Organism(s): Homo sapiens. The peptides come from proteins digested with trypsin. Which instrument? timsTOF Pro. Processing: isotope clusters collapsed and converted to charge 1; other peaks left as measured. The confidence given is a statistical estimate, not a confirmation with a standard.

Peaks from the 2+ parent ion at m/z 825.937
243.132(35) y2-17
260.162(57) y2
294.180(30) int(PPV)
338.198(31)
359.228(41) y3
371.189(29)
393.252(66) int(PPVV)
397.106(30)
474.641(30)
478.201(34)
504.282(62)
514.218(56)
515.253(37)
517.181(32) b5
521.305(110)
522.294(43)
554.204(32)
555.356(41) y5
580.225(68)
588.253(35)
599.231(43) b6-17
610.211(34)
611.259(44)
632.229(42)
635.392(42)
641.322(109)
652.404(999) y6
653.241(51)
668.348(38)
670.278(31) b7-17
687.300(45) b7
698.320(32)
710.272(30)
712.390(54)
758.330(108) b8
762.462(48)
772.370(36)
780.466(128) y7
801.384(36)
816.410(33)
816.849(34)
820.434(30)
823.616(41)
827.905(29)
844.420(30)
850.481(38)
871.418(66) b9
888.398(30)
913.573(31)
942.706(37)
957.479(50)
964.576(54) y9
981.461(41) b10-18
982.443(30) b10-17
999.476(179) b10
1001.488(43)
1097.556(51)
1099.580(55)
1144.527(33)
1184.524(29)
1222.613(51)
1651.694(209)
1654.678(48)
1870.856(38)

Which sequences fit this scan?
GTDNEVAALQPPVVQL 99%

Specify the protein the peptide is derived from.
Collagen alpha-1(XVIII) chain (COL18A1, P39060), residues 1497 to 1512.

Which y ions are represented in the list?
y2, y3, y5, y6, y7 and y9.